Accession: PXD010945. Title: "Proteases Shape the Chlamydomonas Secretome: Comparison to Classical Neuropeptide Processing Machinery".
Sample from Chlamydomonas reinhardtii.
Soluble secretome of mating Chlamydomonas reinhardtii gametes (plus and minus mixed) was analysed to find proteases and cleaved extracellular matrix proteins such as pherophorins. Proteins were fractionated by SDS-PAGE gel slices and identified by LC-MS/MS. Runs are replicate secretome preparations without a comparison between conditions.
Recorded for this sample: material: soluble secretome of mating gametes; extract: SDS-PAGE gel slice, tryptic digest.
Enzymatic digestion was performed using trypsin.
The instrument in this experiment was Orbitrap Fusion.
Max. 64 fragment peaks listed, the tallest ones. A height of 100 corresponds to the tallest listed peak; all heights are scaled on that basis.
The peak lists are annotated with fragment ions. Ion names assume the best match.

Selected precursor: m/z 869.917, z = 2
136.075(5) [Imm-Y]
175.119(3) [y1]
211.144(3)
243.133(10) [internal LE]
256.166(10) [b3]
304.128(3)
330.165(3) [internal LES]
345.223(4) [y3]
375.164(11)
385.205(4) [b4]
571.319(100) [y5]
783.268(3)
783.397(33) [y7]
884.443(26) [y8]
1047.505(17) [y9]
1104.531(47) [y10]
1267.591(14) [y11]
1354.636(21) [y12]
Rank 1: AALESYGYTPDPEVAR
Posterior probability: 99%
Alternatives: none
Monoisotopic mass: 1737.8210 Da
Share of listed intensity explained: 93%
Cleavages seen: 10 of 15
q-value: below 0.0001